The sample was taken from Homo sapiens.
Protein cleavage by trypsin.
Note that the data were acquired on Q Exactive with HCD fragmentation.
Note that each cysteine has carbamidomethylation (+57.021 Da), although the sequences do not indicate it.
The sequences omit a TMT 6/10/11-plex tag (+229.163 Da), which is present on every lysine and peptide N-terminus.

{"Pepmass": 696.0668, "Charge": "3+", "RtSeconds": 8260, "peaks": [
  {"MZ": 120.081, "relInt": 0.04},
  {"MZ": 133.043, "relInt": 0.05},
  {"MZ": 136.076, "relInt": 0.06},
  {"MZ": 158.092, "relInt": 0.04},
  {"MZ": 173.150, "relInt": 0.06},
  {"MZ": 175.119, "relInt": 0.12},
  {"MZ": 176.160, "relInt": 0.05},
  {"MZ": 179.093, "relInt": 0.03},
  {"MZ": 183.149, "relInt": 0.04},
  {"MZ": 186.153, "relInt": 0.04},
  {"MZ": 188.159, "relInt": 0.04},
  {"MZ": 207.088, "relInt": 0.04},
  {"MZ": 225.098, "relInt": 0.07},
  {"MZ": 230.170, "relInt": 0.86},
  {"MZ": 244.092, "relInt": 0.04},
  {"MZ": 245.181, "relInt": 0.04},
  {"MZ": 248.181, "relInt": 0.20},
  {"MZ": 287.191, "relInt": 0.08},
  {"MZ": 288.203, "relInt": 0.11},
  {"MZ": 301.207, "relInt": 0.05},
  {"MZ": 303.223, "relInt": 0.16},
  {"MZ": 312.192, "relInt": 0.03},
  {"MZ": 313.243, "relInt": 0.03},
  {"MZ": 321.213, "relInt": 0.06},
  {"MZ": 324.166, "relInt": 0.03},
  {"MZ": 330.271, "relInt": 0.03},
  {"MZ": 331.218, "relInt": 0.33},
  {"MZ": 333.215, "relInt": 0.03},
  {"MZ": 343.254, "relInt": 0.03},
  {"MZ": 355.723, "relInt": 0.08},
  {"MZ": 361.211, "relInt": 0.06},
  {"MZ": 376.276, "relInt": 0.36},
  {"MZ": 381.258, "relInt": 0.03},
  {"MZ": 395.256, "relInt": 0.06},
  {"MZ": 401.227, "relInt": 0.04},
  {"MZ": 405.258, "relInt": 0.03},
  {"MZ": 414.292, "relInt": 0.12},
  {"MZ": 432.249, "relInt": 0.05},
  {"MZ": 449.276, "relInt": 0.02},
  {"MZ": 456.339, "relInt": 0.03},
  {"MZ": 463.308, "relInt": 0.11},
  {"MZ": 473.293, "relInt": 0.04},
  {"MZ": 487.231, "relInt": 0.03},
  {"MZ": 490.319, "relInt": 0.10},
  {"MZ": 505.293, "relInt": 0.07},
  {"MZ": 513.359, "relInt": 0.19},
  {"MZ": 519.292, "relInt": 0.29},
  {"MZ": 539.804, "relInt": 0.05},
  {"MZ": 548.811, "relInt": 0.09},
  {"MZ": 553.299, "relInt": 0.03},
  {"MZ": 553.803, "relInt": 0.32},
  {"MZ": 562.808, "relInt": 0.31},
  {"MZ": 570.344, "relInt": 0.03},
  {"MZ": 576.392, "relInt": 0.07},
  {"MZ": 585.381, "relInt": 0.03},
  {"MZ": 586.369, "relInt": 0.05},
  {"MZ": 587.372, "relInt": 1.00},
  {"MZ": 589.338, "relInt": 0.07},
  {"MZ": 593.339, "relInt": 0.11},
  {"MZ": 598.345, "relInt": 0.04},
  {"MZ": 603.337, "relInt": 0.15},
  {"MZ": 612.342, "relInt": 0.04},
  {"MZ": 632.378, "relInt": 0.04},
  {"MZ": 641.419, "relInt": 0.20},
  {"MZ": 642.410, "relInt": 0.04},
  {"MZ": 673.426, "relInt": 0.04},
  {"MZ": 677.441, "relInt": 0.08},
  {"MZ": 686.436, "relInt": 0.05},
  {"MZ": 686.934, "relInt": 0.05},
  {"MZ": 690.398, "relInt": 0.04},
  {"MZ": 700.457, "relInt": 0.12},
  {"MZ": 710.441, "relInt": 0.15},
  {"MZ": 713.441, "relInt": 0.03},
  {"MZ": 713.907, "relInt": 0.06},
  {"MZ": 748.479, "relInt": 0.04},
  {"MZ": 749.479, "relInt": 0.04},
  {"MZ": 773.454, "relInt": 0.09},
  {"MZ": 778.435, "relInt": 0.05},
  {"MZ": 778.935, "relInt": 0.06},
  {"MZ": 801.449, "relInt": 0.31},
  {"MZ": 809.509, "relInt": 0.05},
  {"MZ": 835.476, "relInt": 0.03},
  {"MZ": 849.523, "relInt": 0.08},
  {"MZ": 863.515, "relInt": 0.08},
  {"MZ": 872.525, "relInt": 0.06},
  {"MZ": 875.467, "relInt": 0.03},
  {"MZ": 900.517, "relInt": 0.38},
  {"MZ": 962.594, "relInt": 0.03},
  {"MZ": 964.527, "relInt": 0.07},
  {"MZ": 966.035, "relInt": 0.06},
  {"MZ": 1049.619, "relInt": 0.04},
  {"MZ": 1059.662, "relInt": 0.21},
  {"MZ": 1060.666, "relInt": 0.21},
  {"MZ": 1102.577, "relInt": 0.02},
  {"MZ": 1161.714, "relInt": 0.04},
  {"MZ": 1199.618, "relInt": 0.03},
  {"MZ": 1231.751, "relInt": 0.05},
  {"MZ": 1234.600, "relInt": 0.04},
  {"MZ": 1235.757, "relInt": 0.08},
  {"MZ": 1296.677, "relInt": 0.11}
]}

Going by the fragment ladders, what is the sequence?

The 3+ precursor at m/z 696.0668 corresponds to a neutral mass of 2085.179 Da.

The y ladder begins at 19.018 (water plus a proton) and is read from the C-terminus:
y1 376.276: +357.258 = K(+229.16)
y2 490.319: +114.043 = N
y3 587.372: +97.053 = P
y4 700.457: +113.085 = L/I
y5 863.515: +163.058 = Y
y6 962.594: +99.079 = V
y7 1049.619: +87.025 = S
Between the last y ion and the whole peptide (MH+): 1036.57 = a gap, not read here

b series (read from the N-terminus; start 1.007, a proton):
b1 301.207: +300.200 = A with the terminal +229.16
b2 414.292: +113.085 = L/I
b3 513.359: +99.067 = V
b4 641.419: +128.060 = Q
b5 801.449: +160.030 = C(+57.02)
b6 900.517: +99.068 = V

Joining the ladders at b 900.517 and y 1049.619: 137.06 = H

The matched peptide reads ALVQCVHSVYIPNK and has a calculated mass of 2085.181 Da. The masses do not tell L from I, so that choice is not read from the ladders.

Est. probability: 99%
Labelled peaks: immonium C(cam) at 133.043; immonium Y at 136.076; HS-H2O internal at 207.088; HS internal at 225.098; whole tag at 230.170; b1 at 301.207; VHS internal at 324.166; y1 at 376.276; b2 at 414.292; y2-NH3 at 473.293; VQCV internal at 487.231; y2 at 490.319; b3 at 513.359; b7²⁺ at 519.292; b8-H2O²⁺ at 553.803; b8²⁺ at 562.808; y3-NH3 at 570.344; y3 at 587.372; b9-H2O²⁺ at 603.337; b9²⁺ at 612.342; b4 at 641.419; p-NH3³⁺ at 690.398; y4 at 700.457; a5 at 773.454; b5 at 801.449; y5 at 863.515; a6 at 872.525; b6 at 900.517; y6 at 962.594; y7 at 1049.619
Likely also present: TPLTATLSK [z=2] - y2 at 463.308; y3 at 576.392; y4 at 677.441; b5 at 713.441; y5 at 748.479; y6 at 849.523; y8 at 1059.662